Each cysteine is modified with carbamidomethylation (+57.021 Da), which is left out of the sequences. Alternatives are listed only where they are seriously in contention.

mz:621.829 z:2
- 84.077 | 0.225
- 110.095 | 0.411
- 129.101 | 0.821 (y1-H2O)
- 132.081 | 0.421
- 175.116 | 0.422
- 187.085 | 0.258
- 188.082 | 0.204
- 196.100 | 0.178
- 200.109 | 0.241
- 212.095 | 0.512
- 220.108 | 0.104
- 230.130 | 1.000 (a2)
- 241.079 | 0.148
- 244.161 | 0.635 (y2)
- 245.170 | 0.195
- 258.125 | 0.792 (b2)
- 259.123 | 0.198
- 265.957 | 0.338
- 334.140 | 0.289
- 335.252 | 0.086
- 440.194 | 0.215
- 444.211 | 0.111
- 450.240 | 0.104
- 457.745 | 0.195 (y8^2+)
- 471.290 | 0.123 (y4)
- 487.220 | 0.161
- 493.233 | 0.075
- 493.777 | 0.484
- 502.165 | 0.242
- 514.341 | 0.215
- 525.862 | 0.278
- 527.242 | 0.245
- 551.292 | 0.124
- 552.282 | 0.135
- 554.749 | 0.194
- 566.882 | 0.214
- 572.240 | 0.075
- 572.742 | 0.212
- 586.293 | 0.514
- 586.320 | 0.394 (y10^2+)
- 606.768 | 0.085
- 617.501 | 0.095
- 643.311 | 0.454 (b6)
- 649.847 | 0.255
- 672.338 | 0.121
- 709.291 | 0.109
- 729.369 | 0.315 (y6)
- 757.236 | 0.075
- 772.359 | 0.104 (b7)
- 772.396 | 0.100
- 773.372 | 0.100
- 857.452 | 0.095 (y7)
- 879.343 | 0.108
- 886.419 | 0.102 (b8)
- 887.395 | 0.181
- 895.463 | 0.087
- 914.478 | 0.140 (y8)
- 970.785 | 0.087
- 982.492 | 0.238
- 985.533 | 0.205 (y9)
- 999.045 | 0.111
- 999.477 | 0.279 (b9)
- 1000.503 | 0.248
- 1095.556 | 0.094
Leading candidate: AWAGKEENIPK, 99%
Modifications: none
Explained intensity: 36%
Precursor neutral mass: 1241.643 Da
Residues whose order the peaks leave open: P10-K11

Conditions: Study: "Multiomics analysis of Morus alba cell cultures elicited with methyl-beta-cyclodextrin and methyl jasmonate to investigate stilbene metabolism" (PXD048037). Species sampled: Morus alba. Recorded for this sample: material: suspension culture cells; extract: total protein, phenol extraction, tryptic digest; time: 24 h. Proteolysis: trypsin. Setup: 6550 iFunnel Q-TOF LC/MS, CID.